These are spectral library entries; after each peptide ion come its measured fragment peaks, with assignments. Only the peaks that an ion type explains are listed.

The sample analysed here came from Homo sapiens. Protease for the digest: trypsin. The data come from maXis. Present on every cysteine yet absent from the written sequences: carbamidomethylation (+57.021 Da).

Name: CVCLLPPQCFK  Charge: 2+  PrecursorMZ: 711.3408
260.107;5 [b2]
387.205;9 [internal CLL]
420.138;23 [b3]
533.224;20 [b4]
618.311;9 [a5]
630.275;8 [internal PPQCF]
646.310;8 [b5]
679.329;10 [y5]
776.378;100 [y6]
889.458;17 [y7]
1002.537;11 [y8]
1162.577;21 [y9]
Reliability: 99%

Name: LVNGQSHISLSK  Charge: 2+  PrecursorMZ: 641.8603
213.156;2 [b2]
300.131;2 [internal NGQ]
327.201;2 [b3]
347.227;2 [y3]
434.262;11 [y4]
527.269;5 [y10-NH3^2+]
547.346;8 [y5]
632.862;3 [prec-H2O^2+]
684.407;7 [y6]
736.372;3 [b7]
771.438;13 [y7]
849.452;7 [b8]
899.496;5 [y8]
908.492;2 [a9]
936.487;7 [b9]
956.511;25 [y9]
1031.568;3 [b10-H2O]
1049.565;2 [b10]
1053.544;6 [y10-NH3]
1070.562;100 [y10]
1169.633;17 [y11]
1282.716;79 [prec]
Reliability: 99%

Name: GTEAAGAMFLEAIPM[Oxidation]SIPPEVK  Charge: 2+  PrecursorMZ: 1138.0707
288.121;1 [b3]
430.193;1 [b5]
472.277;3 [y4]
540.245;1 [b7-H2O]
551.315;3 [y5-H2O]
558.246;2 [b7]
569.329;100 [y5]
661.294;2 [a8]
671.290;5 [b8-H2O]
689.296;4 [b8]
931.445;1 [b10-H2O]
949.447;6 [b10]
1013.536;42 [y9]
1060.471;3 [b11-H2O]
1126.620;6 [y10]
1149.524;3 [b12]
1197.650;8 [y11]
1244.603;6 [b13-H2O]
1262.617;31 [b13]
1326.697;7 [y12]
1439.789;6 [y13]
1586.865;3 [y14]
Reliability: 99%